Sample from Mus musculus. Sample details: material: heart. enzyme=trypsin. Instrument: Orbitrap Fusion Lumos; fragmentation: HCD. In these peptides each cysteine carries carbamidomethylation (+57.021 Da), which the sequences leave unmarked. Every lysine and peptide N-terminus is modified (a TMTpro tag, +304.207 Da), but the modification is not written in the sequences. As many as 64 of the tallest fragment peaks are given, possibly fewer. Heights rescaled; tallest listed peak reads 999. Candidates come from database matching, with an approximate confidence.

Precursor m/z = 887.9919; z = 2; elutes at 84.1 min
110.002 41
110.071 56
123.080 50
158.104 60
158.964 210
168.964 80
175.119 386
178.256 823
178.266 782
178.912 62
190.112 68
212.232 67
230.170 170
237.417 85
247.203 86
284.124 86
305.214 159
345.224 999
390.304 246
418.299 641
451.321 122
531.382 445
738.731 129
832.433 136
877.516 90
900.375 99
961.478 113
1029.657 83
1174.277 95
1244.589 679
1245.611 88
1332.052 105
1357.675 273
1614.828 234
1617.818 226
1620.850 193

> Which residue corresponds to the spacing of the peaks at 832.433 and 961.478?
The peaks are 129.045 apart, matching glutamate (E) with residue mass 129.043.

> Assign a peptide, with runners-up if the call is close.
* LLPGEECVLDGLR (confident, 99%)

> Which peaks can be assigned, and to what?
175.119 y1, 284.124 PGE internal, 305.214 intact tag, 345.224 y3, 390.304 a1, 418.299 b1, 531.382 b2, 832.433 y7, 961.478 y8, 1244.589 y11, 1357.675 y12

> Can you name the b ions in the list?
b1 and b2.

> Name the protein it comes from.
Myotubularin-related protein 5 (Sbf1, Q6ZPE2), residues 889 to 901.

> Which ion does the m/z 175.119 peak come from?
Peak m/z 175.119 -> y1: the last residue (R), charge 1+.